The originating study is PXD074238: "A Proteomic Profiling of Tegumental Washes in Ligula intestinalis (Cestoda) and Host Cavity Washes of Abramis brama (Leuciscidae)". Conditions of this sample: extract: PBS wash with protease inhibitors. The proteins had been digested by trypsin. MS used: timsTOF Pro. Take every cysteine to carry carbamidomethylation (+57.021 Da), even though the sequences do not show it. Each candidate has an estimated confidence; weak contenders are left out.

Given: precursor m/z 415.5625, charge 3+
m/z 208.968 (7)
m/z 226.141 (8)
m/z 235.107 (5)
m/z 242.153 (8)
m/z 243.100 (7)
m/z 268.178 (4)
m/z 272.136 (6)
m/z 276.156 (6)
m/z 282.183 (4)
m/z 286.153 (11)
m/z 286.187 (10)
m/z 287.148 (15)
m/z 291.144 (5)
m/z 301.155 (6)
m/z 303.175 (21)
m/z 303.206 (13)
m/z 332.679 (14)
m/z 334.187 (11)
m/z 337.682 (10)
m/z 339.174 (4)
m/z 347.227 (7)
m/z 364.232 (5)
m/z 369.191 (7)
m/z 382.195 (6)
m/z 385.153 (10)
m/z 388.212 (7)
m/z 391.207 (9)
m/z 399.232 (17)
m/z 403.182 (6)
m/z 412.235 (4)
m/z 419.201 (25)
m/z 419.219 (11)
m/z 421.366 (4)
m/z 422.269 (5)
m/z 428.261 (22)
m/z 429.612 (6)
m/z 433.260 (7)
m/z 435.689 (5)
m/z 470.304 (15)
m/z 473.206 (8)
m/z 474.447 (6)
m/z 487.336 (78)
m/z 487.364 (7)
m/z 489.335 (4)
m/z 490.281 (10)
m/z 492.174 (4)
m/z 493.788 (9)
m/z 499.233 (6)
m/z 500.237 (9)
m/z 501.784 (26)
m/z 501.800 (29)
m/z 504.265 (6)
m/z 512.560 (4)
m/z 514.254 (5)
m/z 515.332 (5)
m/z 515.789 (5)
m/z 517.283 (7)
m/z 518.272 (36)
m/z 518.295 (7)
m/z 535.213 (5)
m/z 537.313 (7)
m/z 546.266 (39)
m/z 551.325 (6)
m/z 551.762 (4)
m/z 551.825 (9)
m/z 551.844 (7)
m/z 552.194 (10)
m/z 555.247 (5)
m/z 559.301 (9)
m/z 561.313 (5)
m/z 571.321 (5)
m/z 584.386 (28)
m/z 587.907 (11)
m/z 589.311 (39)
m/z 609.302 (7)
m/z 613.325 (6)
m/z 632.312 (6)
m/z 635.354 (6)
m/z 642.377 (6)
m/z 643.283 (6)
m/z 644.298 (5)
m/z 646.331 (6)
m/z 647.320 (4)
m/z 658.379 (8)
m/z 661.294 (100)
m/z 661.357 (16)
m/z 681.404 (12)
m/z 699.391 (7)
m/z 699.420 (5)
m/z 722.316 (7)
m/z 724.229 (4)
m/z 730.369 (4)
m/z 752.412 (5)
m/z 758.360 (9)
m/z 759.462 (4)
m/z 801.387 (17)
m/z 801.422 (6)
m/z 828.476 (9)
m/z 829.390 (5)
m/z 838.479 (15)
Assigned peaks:
y_4: 487.34
y_5: 584.39
y_6: 699.42
y_7^2: 428.26
y_8^2: 501.80
y_9^2: 551.33
b_2: 243.10
b_4: 546.27
b_5: 661.29
b_6: 758.36
b_7: 829.39
y_2-NH3: 286.19
y_4-NH3: 470.30
y_6-H2O: 681.40
y_7-NH3: 838.48
b_5-H2O: 643.28
a_4: 518.27
a_7: 801.39
int. PAL: 282.18
int. RDP: 369.19
int. FRD: 419.20
Best match: [Formyl]-DVFRDPALKR, 85%; or none of these, 15%
Modifications: formylation on the N-terminus | Molecular formula: C55H89N17O16 | Error: -1.3 ppm | Share of listed intensity explained: 43% | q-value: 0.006 | Observed mass: 1243.666 Da | Stretches of unproven order: L8-R10